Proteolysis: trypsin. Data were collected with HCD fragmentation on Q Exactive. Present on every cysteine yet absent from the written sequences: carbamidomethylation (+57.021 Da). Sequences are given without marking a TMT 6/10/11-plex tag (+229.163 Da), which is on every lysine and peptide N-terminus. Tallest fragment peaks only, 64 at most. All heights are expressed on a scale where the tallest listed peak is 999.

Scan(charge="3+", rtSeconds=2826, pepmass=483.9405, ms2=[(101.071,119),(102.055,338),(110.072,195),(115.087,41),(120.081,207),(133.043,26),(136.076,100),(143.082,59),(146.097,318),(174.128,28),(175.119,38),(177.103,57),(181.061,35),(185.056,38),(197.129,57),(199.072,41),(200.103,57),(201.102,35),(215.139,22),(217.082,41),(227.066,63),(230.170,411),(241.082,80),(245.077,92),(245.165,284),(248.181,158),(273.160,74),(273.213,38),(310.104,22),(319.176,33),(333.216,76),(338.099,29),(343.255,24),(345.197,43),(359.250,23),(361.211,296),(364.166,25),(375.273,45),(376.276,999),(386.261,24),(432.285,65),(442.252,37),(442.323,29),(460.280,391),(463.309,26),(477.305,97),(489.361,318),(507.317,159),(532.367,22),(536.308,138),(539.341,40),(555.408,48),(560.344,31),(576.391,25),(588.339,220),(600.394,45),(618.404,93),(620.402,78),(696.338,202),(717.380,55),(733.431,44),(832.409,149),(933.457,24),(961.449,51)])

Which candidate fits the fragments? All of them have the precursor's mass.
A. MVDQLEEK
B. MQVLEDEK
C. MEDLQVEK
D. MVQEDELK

D, namely MVQEDELK.

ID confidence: confident
Fragment ions: imm(Q) at 101.071; imm(E) at 102.055; internal ED-CO at 217.082; internal ED-H2O at 227.066; tag ion at 230.170; internal ED at 245.077; a1 at 333.216; y1-NH3 at 359.250; b1 at 361.211; y1 at 376.276; a2 at 432.285; b2 at 460.280; y2 at 489.361; a3 at 560.344; b3 at 588.339; y3-H2O at 600.394; y3 at 618.404; b4 at 717.380; y4 at 733.431; b5 at 832.409; a6 at 933.457; b6 at 961.449